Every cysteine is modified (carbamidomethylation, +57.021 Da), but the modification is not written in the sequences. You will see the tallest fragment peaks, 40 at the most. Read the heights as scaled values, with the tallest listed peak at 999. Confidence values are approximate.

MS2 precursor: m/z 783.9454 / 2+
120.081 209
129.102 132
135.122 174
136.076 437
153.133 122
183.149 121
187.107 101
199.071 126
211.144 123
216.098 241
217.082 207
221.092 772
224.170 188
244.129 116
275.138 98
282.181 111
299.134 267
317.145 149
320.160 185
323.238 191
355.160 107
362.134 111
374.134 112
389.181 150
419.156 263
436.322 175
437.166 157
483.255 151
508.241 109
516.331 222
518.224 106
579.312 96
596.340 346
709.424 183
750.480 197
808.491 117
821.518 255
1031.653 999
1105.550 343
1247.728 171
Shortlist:
  YGVSEPLASNIIVAK(+6.02) [confident]
Molecular formula: C65[13C]6H117N17O22 | Calculated mass: 1565.8760 Da | Precursor error: +0.1 ppm | Share of listed intensity explained: 68%
Identified fragments: y1 = 153.133, y2 = 224.170, y3 = 323.238, y4 = 436.322, y7 = 750.480, y8 = 821.518, y10 = 1031.653, y10++ = 516.331, y12 = 1247.728, b2 = 221.092, b3 = 320.160, y1-H2O = 135.122, b4-H2O = 389.181, b5-H2O = 518.224, internal PL-CO = 183.149, internal VS = 187.107, internal SE-H2O = 199.071, internal PL = 211.144, internal SE = 217.082, internal GVS = 244.129, internal PLA = 282.181, internal PLASN = 483.255, internal PLASNI = 596.340, Imm-Y = 136.076

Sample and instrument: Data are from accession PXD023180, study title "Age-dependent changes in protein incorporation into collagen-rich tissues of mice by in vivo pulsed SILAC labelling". The sample analysed here came from Mus musculus. Sample details: treatment: pulsed SILAC heavy lysine diet. The protease used was trypsin. Fragmentation by HCD.